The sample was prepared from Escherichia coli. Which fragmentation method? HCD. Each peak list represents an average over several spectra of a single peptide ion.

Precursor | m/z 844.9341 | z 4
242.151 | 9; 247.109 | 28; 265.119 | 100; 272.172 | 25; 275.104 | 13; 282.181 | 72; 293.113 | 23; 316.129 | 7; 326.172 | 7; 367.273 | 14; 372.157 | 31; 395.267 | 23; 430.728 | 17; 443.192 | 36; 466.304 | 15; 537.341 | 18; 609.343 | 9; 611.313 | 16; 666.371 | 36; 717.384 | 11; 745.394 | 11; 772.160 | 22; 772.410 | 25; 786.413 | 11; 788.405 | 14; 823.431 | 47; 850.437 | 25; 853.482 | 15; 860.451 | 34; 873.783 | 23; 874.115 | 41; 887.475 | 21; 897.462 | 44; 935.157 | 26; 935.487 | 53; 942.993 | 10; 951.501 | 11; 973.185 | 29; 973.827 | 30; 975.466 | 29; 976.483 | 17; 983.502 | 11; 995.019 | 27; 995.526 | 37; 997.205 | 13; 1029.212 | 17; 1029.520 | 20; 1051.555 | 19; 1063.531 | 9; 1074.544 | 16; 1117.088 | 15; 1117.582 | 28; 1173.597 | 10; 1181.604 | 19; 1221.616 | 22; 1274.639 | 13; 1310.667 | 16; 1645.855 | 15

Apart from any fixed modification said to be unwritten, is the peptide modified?
No, nothing to report.

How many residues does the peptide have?
30 residues long.

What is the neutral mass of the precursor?
Taking the proton mass 1.00728 off the m/z and then multiplying by 4 gives 3375.707 Da.

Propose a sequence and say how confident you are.
1. EYPALLAAWEMLSQKPDLVFVDGHGISHPR | 99%

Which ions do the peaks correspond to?
272.172 y(2)
609.343 y(5)
666.371 y(6)
860.451 y(8)
430.728 y(8) 2+
975.466 y(9)
1074.544 y(10)
1221.616 y(11)
611.313 y(11) 2+
717.384 y(13) 2+
1645.855 y(15)
823.431 y(15) 2+
887.475 y(16) 2+
951.501 y(17) 2+
995.019 y(18) 2+
1051.555 y(19) 2+
1117.088 y(20) 2+
1181.604 y(21) 2+
1274.639 y(22) 2+
873.783 y(23) 3+
897.462 y(24) 3+
935.157 y(25) 3+
293.113 b(2)
786.413 y(7)-NH3
942.993 y(17)-NH3 2+
275.104 b(2)-H2O
372.157 b(3)-H2O
443.192 b(4)-H2O
265.119 a(2)
282.181 int PAL
316.129 int WE
326.172 int PDL
395.267 int PALL
466.304 int PALLA
537.341 int PALLAA
874.115 y(23) 3+ M+1
935.487 y(25) 3+ M+1
976.483 y(9) M+1
995.526 y(18) 2+ M+1
1117.582 y(20) 2+ M+1

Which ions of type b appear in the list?
b2.

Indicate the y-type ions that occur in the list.
y2, y5, y6, y8, y9, y10, y11, y13, y15, y16, y17, y18, y19, y20, y21, y22, y23, y24 and y25.

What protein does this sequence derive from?
Endonuclease V (nfi, P68739), residues 82 to 111.